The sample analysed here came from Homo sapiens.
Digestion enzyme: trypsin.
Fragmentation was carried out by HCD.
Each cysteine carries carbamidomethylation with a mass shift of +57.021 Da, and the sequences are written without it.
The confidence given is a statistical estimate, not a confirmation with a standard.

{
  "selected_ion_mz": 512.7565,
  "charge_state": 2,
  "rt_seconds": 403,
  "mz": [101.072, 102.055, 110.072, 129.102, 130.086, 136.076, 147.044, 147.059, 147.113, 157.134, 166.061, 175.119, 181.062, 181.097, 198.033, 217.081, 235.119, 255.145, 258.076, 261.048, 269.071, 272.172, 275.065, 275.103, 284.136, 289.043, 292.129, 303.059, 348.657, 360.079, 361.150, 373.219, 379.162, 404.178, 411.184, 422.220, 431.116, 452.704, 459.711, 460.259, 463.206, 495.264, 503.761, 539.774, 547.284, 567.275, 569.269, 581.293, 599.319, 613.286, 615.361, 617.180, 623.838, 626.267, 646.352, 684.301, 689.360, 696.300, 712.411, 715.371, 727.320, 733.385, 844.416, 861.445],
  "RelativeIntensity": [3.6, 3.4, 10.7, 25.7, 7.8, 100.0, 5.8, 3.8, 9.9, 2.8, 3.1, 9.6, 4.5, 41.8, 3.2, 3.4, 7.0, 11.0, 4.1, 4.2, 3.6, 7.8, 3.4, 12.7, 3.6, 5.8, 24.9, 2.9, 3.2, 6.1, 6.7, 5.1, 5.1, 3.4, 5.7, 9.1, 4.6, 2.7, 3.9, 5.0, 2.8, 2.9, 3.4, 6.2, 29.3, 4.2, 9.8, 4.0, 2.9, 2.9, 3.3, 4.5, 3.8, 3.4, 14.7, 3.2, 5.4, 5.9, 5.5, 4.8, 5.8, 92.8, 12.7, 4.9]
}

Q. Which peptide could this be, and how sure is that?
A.
1. YQSVSSTPR (99%)

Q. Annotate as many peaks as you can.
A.
immonium Q 101.072
immonium Y 136.076
y1 175.119
y2-NH3 255.145
y2 272.172
b2-NH3 275.103
b2 292.129
b3-H2O 361.150
y3 373.219
b3 379.162
y8-H2O 2+ 422.220
y5 547.284
y6 646.352
y7-H2O 715.371
y7 733.385
y8-NH3 844.416
y8 861.445

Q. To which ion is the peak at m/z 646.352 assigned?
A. Ion y6 is the peak at m/z 646.352: the last 6 residues (VSSTPR), charge 1+.

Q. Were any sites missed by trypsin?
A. No missed cleavages.

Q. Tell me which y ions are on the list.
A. y1, y2, y3, y5, y6, y7 and y8.